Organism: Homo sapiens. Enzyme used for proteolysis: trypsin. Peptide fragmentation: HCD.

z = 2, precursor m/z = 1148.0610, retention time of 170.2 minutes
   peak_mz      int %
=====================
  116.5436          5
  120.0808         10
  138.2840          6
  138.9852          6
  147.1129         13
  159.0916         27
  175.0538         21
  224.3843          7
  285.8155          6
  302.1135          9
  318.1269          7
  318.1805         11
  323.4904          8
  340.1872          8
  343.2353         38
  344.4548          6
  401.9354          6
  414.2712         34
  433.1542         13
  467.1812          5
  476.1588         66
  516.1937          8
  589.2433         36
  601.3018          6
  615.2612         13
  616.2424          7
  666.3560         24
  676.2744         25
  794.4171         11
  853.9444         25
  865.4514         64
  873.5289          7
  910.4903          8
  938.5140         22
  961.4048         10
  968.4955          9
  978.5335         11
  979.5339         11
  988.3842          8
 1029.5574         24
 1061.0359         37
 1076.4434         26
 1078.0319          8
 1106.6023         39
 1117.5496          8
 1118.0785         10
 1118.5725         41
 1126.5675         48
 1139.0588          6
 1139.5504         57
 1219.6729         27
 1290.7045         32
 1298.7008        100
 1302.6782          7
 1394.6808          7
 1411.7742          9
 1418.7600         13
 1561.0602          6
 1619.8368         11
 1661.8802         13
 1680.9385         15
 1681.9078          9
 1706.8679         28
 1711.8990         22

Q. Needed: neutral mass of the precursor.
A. With 1.00728 as the proton mass, (m/z − 1.00728) × 2 = 2294.107 Da.

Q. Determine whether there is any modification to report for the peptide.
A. Yes. Modification(s): carbamylation on the N-terminus.

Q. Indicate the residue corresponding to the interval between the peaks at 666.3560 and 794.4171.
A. The separation is 128.0611, consistent with glutamine (Q) at residue mass 128.0586.

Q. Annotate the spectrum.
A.
y1 +K	147.1129
y3 +PV	343.2353
y4 +A	414.2712
y6 +HD	666.3560
y7 +Q	794.4171
y8 +A	865.4514
y9 +I	978.5335
y10 +Q	1106.6023
y11 +I	1219.6729
y12 +A	1290.7045
y13 +Q	1418.7600
y15 +SN	1619.8368
y16 +S	1706.8679
y16(2+)	853.9444
y17(2+) +L	910.4903
y19(2+) +WD	1061.0359
b1 +(carb)-M	175.0538
b3 +WD	476.1588
b4 +L	589.2433
b5 +S	676.2744
b9	1076.4434
b8-NH3	988.3842
p-H2O(2+)	1139.0588
p-NH3(2+)	1139.5504
internal WD	302.1135
imm. W	159.0916
y9 iso1	979.5339

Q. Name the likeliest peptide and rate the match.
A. {"(carb)-MWDLSSNQAIQIAQHDAPVK": 0.99}